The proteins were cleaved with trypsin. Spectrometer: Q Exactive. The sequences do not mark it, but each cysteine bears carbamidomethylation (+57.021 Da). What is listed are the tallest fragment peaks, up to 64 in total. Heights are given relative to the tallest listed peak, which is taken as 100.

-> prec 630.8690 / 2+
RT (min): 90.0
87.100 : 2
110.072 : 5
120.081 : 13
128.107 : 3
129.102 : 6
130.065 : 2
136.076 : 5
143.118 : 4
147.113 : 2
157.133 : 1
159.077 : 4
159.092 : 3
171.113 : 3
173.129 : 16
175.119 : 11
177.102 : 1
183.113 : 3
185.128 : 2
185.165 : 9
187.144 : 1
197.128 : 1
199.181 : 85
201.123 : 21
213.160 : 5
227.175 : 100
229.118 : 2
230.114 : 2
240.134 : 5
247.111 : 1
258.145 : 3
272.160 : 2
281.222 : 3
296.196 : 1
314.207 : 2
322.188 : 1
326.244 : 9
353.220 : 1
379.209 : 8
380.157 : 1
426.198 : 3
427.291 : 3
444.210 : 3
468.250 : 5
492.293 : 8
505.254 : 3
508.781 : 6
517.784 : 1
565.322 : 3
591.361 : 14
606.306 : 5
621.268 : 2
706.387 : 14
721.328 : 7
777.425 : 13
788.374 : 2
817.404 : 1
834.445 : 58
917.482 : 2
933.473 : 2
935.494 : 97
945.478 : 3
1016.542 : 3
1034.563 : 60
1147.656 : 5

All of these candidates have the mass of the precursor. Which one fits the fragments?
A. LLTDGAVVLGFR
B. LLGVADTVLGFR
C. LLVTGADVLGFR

Option C. Tally of matched b and y ions: 9 for A, 9 for B and 16 for C.

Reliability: high
Matched peaks: y1 175.119, y2 322.188, y3 379.209, y4 492.293, y5 591.361, y6 706.387, y7 777.425, y8 834.445, y9 935.494, y9²⁺ 468.250, y10 1034.563, y10²⁺ 517.784, y11 1147.656, b2 227.175, b3 326.244, b4 427.291, y9-H2O 917.482, y10-H2O²⁺ 508.781, y11-H2O²⁺ 565.322, a2 199.181, internal-LG-CO 143.118, internal-TG 159.077, internal-LG 171.113, internal-VT-CO 173.129, internal-VT-H2O 183.113, internal-LV-CO 185.165, internal-VT 201.123, internal-LV 213.160, internal-TGA 230.114, internal-VTG-H2O 240.134, internal-VTG 258.145, internal-LVT-H2O 296.196, internal-LVT 314.207, imm(F) 120.081